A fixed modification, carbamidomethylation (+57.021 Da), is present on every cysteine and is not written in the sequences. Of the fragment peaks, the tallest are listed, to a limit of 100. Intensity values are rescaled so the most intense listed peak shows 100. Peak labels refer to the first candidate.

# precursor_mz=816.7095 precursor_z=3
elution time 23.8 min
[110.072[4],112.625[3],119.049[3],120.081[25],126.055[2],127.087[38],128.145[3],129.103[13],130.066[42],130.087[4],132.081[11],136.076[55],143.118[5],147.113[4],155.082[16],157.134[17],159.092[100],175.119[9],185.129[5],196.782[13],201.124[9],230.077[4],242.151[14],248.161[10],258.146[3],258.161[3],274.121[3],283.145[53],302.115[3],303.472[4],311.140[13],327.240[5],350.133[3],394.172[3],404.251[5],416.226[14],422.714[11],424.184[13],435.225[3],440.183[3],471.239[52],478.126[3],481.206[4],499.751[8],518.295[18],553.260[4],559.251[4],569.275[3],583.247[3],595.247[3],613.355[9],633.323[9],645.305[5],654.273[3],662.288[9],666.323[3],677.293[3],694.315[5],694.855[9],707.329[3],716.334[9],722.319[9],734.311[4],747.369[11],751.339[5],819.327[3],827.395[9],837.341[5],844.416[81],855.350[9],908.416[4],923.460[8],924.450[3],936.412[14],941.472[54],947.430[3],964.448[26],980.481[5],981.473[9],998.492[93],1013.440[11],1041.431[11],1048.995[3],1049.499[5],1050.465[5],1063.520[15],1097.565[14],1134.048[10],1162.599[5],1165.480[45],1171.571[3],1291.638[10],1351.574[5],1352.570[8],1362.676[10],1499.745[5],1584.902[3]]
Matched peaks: 159.092 (imm W), 998.492 (y10), 844.416 (y8), 136.076 (imm Y), 941.472 (y9), 283.145 (a2), 471.239 (y9++), 1165.480 (b10), 127.087 (internal-GP-CO), 120.081 (imm F), 518.295 (y5), 155.082 (internal-GP), 1097.565 (y11), 936.412 (b8), 311.140 (b2), 424.184 (internal-PPND), 129.103 (y1-H2O), 747.369 (y7), 422.714 (y8++), 248.161 (y2), 981.473 (y10-NH3), 201.124 (internal-VT), 633.323 (y6), 827.395 (y8-NH3), 722.319 (b6), 499.751 (y10++), 923.460 (y9-H2O), 404.251 (y4), 837.341 (b7), 980.481 (y10-H2O), 1351.574 (b11), 1050.465 (b9), 130.087 (y1-NH3), 908.416 (a8), 147.113 (y1), 230.077 (internal-ND), 583.247 (b10++), 924.450 (y9-NH3), 274.121 (internal-DW-CO), 819.327 (b7-H2O), 258.146 (internal-GVT), 302.115 (internal-DW), 440.183 (b3), 595.247 (internal-PPNDNG)
Match: YFEN[Ammonia-loss]GKDVNDWVGPPNDNGVTK (70%)
Measured neutral mass: 2447.107 Da

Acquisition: In terms of species, the sample is from Homo sapiens. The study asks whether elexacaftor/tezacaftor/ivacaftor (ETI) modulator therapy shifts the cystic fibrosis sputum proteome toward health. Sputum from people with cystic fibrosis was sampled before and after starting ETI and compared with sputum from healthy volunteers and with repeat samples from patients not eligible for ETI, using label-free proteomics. Experimental condition: material: sputum. Digest: trypsin. MS/MS acquired on Q Exactive HF.